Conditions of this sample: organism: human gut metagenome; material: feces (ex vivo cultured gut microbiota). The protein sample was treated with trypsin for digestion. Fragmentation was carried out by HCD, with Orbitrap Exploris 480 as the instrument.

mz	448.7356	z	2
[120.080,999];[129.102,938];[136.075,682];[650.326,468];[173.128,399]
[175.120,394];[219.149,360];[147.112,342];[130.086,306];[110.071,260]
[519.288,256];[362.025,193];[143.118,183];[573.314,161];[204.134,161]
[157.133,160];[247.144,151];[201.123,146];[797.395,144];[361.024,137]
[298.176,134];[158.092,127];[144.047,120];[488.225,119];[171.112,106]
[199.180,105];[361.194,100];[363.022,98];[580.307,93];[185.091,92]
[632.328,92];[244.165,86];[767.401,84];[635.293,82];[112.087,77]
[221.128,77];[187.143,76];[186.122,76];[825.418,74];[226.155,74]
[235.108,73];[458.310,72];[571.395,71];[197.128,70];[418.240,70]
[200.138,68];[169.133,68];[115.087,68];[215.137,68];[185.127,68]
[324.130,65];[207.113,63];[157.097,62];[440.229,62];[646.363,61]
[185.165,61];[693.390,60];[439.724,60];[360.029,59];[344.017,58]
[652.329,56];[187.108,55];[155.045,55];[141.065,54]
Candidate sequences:
1) VFMTATAR: 99%
Molecular formula: C39H65N11O11S
Error: -2.1 ppm
Bonds covered: 5 of 7
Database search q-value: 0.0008
Peak identities: y1 at 175.120, y4 at 418.240, y5 at 519.288, y6 at 650.326, y7 at 797.395, b2 at 247.144, y1-17 at 158.092, a2 at 219.149, immonium R-17 at 112.087, immonium F at 120.080